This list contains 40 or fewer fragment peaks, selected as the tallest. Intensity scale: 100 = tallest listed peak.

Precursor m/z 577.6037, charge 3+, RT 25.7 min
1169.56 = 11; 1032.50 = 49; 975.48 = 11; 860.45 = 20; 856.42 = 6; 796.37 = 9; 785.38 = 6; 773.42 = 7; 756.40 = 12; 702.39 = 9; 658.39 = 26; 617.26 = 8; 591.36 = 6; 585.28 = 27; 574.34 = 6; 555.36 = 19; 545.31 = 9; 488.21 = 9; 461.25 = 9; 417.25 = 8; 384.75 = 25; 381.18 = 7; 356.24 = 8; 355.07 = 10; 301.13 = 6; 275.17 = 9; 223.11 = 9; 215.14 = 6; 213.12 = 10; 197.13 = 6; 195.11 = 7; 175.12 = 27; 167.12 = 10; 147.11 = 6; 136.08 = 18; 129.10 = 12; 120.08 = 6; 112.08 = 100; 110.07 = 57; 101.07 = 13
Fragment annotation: [(175.12, "y1"), (417.25, "y3"), (545.31, "y4"), (658.39, "y5"), (773.42, "y6"), (860.45, "y7"), (975.48, "y8"), (1032.50, "y9"), (1169.56, "y10"), (585.28, "y10²⁺"), (796.37, "y14²⁺"), (223.11, "b2-H2O"), (381.18, "b4-H2O"), (112.08, "a1"), (213.12, "a2"), (301.13, "int(YH)"), (101.07, "imm(Q)"), (110.07, "imm(H)"), (136.08, "imm(Y)")]
Putative peptide: [+42.0106]-PTGTYHGDSDLQLER
Estimated confidence: 99%
Precursor mass error: -0.8 ppm
Intensity explained: 68%
Backbone bonds with an ion: 10 of 14
Measured neutral mass: 1729.789 Da
Order not shown by the fragments: T2-Y5, L13-E14

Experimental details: The sample originates from Homo sapiens. Sample conditions: material: ejaculated spermatozoa. Precursor fragmentation: HCD.